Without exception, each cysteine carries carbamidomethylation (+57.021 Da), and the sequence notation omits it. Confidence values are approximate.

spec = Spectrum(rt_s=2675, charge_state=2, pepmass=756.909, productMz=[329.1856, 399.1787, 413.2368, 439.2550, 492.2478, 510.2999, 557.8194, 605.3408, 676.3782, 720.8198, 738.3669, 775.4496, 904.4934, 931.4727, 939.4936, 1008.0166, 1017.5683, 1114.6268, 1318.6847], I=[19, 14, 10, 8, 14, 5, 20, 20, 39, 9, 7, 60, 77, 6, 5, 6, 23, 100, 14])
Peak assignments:
* 492.2478 = y_4
* 605.3408 = y_5 +L
* 676.3782 = y_6 +A
* 775.4496 = y_7 +V
* 904.4934 = y_8 +E
* 1017.5683 = y_9 +L
* 1114.6268 = y_10 +P
* 557.8194 = y_10^2+
* 738.3669 = b_7
* 413.2368 = LEVA internal
* 439.2550 = PLEV internal
Likeliest peptide: [-17.0265]-QSLSPLEVALYGPR (0.99)
Intensity explained: 83%
Measured neutral mass: 1511.803 Da
Order not shown by the fragments: Q1-S4, Y11-R14

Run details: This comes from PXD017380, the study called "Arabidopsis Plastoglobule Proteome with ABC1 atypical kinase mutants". The biological material was derived from Arabidopsis thaliana. Experimental condition: strain: Col-0; time: 2.5 weeks growth; medium: soil, 16 hour photoperiod. The sample was digested using trypsin. The experiment used Q Exactive as its mass spectrometer.